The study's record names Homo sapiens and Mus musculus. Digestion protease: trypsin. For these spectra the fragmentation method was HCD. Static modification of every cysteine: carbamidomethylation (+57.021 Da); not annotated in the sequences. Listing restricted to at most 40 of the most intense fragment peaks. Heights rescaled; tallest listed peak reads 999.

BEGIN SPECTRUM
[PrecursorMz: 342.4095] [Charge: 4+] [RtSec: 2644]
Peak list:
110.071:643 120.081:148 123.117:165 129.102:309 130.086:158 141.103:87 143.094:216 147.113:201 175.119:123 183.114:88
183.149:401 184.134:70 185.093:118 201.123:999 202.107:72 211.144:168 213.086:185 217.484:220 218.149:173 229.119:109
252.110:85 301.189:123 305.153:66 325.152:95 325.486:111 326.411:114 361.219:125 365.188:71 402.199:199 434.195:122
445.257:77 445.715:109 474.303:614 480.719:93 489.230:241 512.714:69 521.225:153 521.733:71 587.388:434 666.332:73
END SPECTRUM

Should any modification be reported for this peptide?
Yes. To be listed: oxidation on M10.

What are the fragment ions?
mz,ion
147.113,y1
218.149,y2
365.188,y3
434.195,y7^2
521.225,y9^2
213.086,b2
129.102,y1-H2O
130.086,y1-NH3
201.123,y2-NH3
666.332,y6-CH4SO
402.199,y7-CH4SO^2
489.230,y9-CH4SO^2
512.714,y9-NH3^2
185.093,a2
326.411,precursor-CH4SO^4
110.071,Imm-H

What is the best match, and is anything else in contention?
PDLSSHNNHM[+15.9949]AK
P(correct): 0.90
Also possible: PDLSSH[+15.9949]NNHMAK 0.05; PDLSSHNNH[+15.9949]MAK 0.05